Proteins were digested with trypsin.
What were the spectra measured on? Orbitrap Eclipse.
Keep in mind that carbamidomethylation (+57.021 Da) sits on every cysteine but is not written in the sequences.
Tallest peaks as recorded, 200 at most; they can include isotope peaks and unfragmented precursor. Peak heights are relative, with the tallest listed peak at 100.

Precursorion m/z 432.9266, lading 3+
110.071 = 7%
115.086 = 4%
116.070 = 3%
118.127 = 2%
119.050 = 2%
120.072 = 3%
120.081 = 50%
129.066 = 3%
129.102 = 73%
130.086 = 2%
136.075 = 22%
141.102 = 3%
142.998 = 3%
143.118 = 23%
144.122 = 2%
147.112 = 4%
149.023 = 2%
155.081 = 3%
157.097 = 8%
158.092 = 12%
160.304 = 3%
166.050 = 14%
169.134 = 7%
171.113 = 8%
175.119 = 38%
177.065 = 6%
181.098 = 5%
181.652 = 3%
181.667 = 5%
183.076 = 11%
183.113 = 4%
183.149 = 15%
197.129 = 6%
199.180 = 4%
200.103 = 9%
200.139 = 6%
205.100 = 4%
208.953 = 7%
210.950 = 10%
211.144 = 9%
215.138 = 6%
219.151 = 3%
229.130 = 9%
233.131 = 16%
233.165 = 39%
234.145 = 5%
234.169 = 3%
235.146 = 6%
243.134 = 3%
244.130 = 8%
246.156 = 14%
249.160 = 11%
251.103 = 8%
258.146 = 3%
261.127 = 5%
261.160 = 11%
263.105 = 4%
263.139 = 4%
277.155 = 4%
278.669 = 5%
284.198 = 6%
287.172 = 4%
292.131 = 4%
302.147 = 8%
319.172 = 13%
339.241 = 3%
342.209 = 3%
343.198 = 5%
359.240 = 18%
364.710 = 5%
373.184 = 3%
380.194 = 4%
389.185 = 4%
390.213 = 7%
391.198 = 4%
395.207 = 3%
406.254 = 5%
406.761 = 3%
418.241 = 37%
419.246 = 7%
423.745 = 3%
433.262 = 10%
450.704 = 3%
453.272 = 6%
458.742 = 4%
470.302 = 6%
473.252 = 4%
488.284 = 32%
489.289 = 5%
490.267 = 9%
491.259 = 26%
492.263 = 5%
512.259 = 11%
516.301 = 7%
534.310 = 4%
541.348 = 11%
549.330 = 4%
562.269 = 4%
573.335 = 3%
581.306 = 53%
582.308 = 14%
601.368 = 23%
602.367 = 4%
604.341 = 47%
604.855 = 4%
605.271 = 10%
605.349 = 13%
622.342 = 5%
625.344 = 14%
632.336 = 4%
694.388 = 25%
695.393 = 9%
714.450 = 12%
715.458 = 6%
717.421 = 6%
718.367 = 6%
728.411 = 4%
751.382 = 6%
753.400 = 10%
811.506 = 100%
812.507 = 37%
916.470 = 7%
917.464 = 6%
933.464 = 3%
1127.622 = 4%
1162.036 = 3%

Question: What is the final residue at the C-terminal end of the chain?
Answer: Arginine, i.e. R.

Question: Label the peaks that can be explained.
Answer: 175.119 y1 | 246.156 y2 | 359.240 y3 | 488.284 y4 | 601.368 y5 | 714.450 y6 | 811.506 y7 | 406.254 y7 2+ | 470.302 y8 2+ | 549.330 y10 2+ | 200.103 b2 | 158.092 y1-NH3 | 229.130 y2-NH3 | 342.209 y3-NH3 | 604.855 y11-NH3 2+ | 183.076 b2-NH3 | 287.172 int SAK | 339.241 int KPL | 453.272 int PLIE | 489.289 y4 isotope | 602.367 y5 isotope | 715.458 y6 isotope | 812.507 y7 isotope

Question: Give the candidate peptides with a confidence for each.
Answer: AQSAKPLIEIAR (prob. 99%)
Likely interfering peptide: KDFVVQPYQIHEAR/4 at m/z 433.23, with 244.130 b2 | 391.198 b3 | 490.267 b4 | 512.259 y4 | 625.344 y5 | 753.400 y6 | 916.470 y7